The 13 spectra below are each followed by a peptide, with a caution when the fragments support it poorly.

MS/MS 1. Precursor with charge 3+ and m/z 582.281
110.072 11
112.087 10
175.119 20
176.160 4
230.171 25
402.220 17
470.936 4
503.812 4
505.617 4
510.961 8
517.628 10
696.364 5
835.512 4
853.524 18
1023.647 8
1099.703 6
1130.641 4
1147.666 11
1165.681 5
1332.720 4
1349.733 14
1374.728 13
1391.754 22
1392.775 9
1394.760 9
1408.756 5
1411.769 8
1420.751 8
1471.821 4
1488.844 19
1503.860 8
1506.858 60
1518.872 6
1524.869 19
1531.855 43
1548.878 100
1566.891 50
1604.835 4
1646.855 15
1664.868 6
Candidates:
- (tmt)-GDS(ph)RS(ph)PSHK(tmt)R | 80%
- (tmt)-GDSRS(ph)PS(ph)HK(tmt)R | 5%
Positional isomers that this scan does not fully resolve.
Measured neutral mass: 1743.821 Da
Identified fragments under the best match:
cleaved tag	230.171
y1+	175.119
y5+	853.524
b2+	402.220
imm H	110.072
imm R-NH3	112.087
y5-H2O+	835.512

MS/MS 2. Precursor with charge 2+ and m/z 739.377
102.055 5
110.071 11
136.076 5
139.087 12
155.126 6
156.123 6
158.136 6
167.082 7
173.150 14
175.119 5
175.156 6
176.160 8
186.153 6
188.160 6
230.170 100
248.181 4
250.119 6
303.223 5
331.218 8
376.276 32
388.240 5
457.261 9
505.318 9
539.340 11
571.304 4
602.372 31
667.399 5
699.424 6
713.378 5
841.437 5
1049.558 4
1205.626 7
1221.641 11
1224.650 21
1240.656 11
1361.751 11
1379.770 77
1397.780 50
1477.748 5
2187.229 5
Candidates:
- (tmt)-TGS(ph)NAAQYK(tmt) | 99%
PTMs: a TMT 6/10/11-plex tag on the N-terminus, phosphorylation on S3 and a TMT 6/10/11-plex tag on K9
Explained intensity: 37%
Measured neutral mass: 1476.739 Da
Order not fixed by the main ion series: S3-A6
Identified fragments:
cleaved tag	230.170
y1+	376.276
y2+	539.340
b3-H3PO4+	457.261
b1+	331.218
y3+	667.399
b2+	388.240
b7-H3PO4+	841.437
a1+	303.223
imm Y	136.076
b6-H3PO4+	713.378
parent+	1477.748
b4-H3PO4+	571.304
y8-H3PO4+	1049.558

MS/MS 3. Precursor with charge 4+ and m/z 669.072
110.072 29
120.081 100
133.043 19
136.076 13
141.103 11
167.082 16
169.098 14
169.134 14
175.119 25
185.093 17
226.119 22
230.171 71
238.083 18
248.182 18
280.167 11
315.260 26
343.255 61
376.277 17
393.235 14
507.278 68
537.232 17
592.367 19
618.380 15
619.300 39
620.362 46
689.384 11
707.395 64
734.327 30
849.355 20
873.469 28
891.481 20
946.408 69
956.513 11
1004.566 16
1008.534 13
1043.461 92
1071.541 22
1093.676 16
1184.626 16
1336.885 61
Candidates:
- (tmt)-YNLSPSIFFC(cam)ATPPDDGNLC(cam)R | 99%
PTMs: a TMT 6/10/11-plex tag on the N-terminus, carbamidomethylation on C10 and carbamidomethylation on C20
Explained intensity: 66%
Measured neutral mass: 2672.259 Da
Order not fixed by the main ion series: P5-S6, F8-T12, G17-C20
Identified fragments:
imm F	120.081
y9+	1043.461
cleaved tag	230.171
y8+	946.408
b2+	507.278
b4+	707.395
b3+	620.362
y5+	619.300
y6+	734.327
b6-H2O+	873.469
y1+	175.119
b6+	891.481
y7+	849.355
imm C(cam)	133.043
a3+	592.367
int SP	185.093
b7+	1004.566
int SP-H2O	167.082
b1+	393.235
imm Y	136.076
b4-H2O+	689.384

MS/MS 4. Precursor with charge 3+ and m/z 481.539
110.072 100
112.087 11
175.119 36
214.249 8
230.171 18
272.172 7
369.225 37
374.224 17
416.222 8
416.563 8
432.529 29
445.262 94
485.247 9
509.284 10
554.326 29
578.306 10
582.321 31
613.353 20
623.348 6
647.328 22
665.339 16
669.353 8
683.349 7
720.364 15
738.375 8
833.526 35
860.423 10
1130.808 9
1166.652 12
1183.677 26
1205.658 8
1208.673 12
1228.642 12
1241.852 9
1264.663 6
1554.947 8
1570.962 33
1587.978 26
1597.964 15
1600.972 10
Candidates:
- (tmt)-SGAHSS(ph)AS(ph)PPR | 95%
PTMs: a TMT 6/10/11-plex tag on the N-terminus, phosphorylation on S6 and phosphorylation on S8
Explained intensity: 51%
Measured neutral mass: 1441.595 Da
Order not fixed by the main ion series: S1-G2, S6-S8
Identified fragments:
imm H	110.072
b3+	445.262
y3+	369.225
y1+	175.119
b4+	582.321
a4+	554.326
cleaved tag	230.171
b2+	374.224
imm R-NH3	112.087
y5-H3PO4+	509.284
b5+	669.353
b6-H3PO4+	738.375
y2+	272.172

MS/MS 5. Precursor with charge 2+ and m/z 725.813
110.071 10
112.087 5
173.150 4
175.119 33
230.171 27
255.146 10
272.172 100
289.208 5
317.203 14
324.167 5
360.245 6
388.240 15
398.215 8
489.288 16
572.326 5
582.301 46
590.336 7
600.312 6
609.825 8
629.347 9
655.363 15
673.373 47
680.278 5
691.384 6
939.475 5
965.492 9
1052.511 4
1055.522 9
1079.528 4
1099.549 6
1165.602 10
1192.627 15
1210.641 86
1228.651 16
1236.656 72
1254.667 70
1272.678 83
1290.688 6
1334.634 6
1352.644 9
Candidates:
- (tmt)-SATTT(ph)PSGS(ph)PR | 95%
PTMs: a TMT 6/10/11-plex tag on the N-terminus, phosphorylation on T5 and phosphorylation on S9
Explained intensity: 42%
Measured neutral mass: 1449.611 Da
Order not fixed by the main ion series: P6-S9
Identified fragments:
y2+	272.172
b5-H3PO4+	673.373
y6-H3PO4+	582.301
y1+	175.119
cleaved tag	230.171
b3+	489.288
b2+	388.240
b1+	317.203
y2-NH3+	255.146
y4-H3PO4+	398.215
b4+	590.336
a2+	360.245
imm R-NH3	112.087
y6+	680.278
a1+	289.208
b4-H2O+	572.326

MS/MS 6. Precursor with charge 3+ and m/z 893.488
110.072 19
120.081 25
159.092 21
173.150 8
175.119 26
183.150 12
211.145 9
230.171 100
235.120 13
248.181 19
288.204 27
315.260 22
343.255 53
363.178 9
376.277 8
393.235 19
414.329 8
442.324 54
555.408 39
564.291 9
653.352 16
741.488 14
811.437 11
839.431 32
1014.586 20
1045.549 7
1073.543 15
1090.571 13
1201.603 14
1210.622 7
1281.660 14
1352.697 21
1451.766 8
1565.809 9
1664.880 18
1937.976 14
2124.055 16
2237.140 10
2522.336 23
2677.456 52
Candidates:
- (tmt)-LVIWGTDVNVAAC(cam)K(tmt)ENFQR | 99%
PTMs: a TMT 6/10/11-plex tag on the N-terminus, carbamidomethylation on C13 and a TMT 6/10/11-plex tag on K14
Explained intensity: 61%
Measured neutral mass: 2677.442 Da
Order not fixed by the main ion series: G5-D7, C13-E15, N16-Q18
Identified fragments:
cleaved tag	230.171
b2+	442.324
b1+	343.255
b3+	555.408
y1+	175.119
imm F	120.081
a1+	315.260
y9+	1352.697
imm W	159.092
b7+	1014.586
y12+	1664.880
y16+	2124.055
y15+	1937.976
b4+	741.488
y8+	1281.660
y17+	2237.140
y11+	1565.809
y4+	564.291
y10+	1451.766
a2+	414.329
y7+	1210.622

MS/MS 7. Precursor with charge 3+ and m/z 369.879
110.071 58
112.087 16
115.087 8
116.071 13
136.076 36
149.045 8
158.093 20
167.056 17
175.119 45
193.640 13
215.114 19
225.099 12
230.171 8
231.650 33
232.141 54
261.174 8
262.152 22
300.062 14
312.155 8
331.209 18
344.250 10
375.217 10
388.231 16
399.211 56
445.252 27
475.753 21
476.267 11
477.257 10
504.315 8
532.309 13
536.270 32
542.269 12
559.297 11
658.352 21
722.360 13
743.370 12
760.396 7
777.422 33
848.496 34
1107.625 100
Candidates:
- (tmt)-RYNGGVGR | 99%
PTMs: a TMT 6/10/11-plex tag on the N-terminus
Explained intensity: 52%
Measured neutral mass: 1106.615 Da
Order not fixed by the main ion series: none
Identified fragments:
parent+	1107.625
y2+	232.141
y1+	175.119
imm Y	136.076
b5+	777.422
y5+	445.252
y1-NH3+	158.093
y2-NH3+	215.114
y3+	331.209
y4+	388.231
imm R-NH3	112.087
b2-NH3+	532.309
b1++	193.640
y7+	722.360
y6-NH3+	542.269
y6+	559.297
cleaved tag	230.171
b5-NH3+	760.396

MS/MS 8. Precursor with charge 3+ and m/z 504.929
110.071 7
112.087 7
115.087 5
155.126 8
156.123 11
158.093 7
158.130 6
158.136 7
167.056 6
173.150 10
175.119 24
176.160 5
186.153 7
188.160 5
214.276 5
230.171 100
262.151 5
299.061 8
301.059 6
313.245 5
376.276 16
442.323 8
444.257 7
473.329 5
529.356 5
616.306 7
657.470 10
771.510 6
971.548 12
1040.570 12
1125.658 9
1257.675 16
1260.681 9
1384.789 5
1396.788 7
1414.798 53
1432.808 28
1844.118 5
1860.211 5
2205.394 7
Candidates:
- (tmt)-VLSNRGDS(ph)LSR | 95%
PTMs: a TMT 6/10/11-plex tag on the N-terminus and phosphorylation on S8
Explained intensity: 41%
Measured neutral mass: 1511.765 Da
Order not fixed by the main ion series: V1-L2, N4-D7, S8-L9
Identified fragments:
cleaved tag	230.171
y1+	175.119
b7+	971.548
b8-H3PO4+	1040.570
b2+	442.323
y1-NH3+	158.093
imm R-NH3	112.087
y4-H3PO4+	444.257
y6-H3PO4+	616.306
b3+	529.356
y2+	262.151

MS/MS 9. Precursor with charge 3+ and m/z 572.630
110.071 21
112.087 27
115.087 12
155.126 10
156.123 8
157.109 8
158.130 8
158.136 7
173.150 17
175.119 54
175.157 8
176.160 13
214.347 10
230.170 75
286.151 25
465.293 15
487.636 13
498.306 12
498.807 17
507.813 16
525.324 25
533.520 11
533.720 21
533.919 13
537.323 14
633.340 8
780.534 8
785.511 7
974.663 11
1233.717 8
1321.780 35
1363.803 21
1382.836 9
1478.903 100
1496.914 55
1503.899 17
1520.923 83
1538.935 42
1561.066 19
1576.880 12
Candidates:
- (tmt)-QK(tmt)S(ph)QT(ph)PPRR | 90%
PTMs: a TMT 6/10/11-plex tag on the N-terminus, a TMT 6/10/11-plex tag on K2, phosphorylation on S3 and phosphorylation on T5
Explained intensity: 21%
Measured neutral mass: 1714.868 Da
Order not fixed by the main ion series: Q1-T5, P6-R8
Identified fragments:
cleaved tag	230.170
y1+	175.119
imm R-NH3	112.087
y4+	525.324
y1-H2O+	157.109

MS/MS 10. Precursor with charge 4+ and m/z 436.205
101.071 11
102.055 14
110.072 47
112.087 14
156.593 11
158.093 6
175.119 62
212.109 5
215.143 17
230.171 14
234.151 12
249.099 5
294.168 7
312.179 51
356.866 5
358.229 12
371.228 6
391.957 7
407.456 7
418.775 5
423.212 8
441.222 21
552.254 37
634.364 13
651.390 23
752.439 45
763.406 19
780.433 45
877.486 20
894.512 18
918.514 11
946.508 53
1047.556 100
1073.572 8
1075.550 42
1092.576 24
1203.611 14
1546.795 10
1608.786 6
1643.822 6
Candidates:
- (tmt)-QHREPS(ph)EQEHR | 99%
PTMs: a TMT 6/10/11-plex tag on the N-terminus and phosphorylation on S6
Explained intensity: 71%
Measured neutral mass: 1740.791 Da
Order not fixed by the main ion series: H2-R3, S6-Q8
Identified fragments:
y1+	175.119
b6-H3PO4+	946.508
y2+	312.179
imm H	110.072
a4+	752.439
b4+	780.433
b7-H3PO4+	1075.550
y4-NH3+	552.254
b3+	651.390
y3+	441.222
b5+	877.486
b4-NH3+	763.406
cleaved tag	230.171
b8-H3PO4+	1203.611
imm E	102.055
imm R-NH3	112.087
b3-NH3+	634.364
b1+	358.229
y2++	156.593
imm Q	101.071
y3-H2O+	423.212
y2-H2O+	294.168
y1-NH3+	158.093
y3-H2O++	212.109

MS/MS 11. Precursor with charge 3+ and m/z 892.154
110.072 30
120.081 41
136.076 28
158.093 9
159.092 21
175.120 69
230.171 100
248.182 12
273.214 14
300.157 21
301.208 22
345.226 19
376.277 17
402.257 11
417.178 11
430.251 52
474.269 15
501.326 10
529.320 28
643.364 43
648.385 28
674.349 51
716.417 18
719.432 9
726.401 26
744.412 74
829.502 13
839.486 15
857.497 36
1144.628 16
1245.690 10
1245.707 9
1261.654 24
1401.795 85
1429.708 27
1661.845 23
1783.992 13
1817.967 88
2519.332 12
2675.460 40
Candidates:
- (tmt)-AEVNTIPGFDGVVK(tmt)DAEEAVR | 99%
PTMs: a TMT 6/10/11-plex tag on the N-terminus and a TMT 6/10/11-plex tag on K14
Explained intensity: 74%
Measured neutral mass: 2673.440 Da
Order not fixed by the main ion series: P7-D10, G11-V12, V13-D15, A16-E17, A19-V20
Identified fragments:
cleaved tag	230.171
y15+	1817.967
y11+	1401.795
b5+	744.412
y1+	175.120
b2+	430.251
y6+	674.349
b4+	643.364
imm F	120.081
b6+	857.497
b3+	529.320
b5-H2O+	726.401
b1+	301.208
int EAV	300.157
y3+	345.226
a5+	716.417
y4+	474.269
b6-H2O+	839.486
a1+	273.214
a6+	829.502
a2+	402.257
int PGFD	417.178
a3+	501.326
y1-NH3+	158.093
y9+	1245.707

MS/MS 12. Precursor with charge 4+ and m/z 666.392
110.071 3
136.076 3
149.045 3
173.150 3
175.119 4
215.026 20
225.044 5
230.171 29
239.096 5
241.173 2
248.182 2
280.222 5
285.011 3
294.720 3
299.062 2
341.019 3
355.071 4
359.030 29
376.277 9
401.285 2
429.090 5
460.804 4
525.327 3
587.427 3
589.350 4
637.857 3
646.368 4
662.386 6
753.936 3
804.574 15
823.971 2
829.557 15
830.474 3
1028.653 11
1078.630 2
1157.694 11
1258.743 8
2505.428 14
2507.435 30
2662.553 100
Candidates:
- (tmt)-K(tmt)LEAQETLNEEDK(tmt)AK(tmt) | 99%
PTMs: a TMT 6/10/11-plex tag on the N-terminus, a TMT 6/10/11-plex tag on K1, a TMT 6/10/11-plex tag on K13 and a TMT 6/10/11-plex tag on K15
Explained intensity: 55%
Measured neutral mass: 2661.539 Da
Order not fixed by the main ion series: L2-E3, A4-Q5, E10-D12, K13-A14
Identified fragments:
parent+	2662.553
cleaved tag	230.171
y3+	804.574
b3+	829.557
b6+	1157.694
b5+	1028.653
y1+	376.277
b7+	1258.743
y7++	646.368
y6++	589.350
b1+	587.427
y7-NH3++	637.857

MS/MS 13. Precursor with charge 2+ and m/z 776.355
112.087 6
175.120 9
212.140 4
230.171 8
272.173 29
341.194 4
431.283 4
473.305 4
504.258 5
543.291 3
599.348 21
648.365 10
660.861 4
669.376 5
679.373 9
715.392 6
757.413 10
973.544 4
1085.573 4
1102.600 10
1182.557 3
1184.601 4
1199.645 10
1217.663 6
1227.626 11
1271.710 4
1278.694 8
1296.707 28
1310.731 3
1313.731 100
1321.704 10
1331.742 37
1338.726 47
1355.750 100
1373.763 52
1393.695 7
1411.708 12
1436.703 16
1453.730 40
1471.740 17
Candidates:
- (tmt)-SRGS(ph)PRYS(ph)PR | 85%
PTMs: a TMT 6/10/11-plex tag on the N-terminus, phosphorylation on S4 and phosphorylation on S8
Explained intensity: 15%
Measured neutral mass: 1550.695 Da
Order not fixed by the main ion series: S1-R2, G3-S8
Identified fragments:
y2+	272.173
b4-H3PO4+	599.348
y6-H3PO4+	757.413
y1+	175.120
cleaved tag	230.171
imm R-NH3	112.087
y4-H3PO4+	504.258
y3-H3PO4+	341.194
b2+	473.305
b8-H3PO4+	1182.557

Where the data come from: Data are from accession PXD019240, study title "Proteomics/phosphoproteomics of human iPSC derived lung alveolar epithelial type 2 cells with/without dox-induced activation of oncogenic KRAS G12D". The biological source of the sample is Homo sapiens. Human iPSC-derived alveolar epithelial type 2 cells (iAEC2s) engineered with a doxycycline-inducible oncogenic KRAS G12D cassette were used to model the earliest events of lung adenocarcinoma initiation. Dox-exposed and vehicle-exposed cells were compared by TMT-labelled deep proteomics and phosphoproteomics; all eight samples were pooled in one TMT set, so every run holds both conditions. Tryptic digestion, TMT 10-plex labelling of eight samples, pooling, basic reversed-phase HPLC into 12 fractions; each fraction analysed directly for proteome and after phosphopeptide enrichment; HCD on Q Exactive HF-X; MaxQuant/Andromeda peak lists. Digestion: trypsin. Data were collected on Q Exactive HF-X. Charge deconvolution was applied to those fragments whose charge was readable.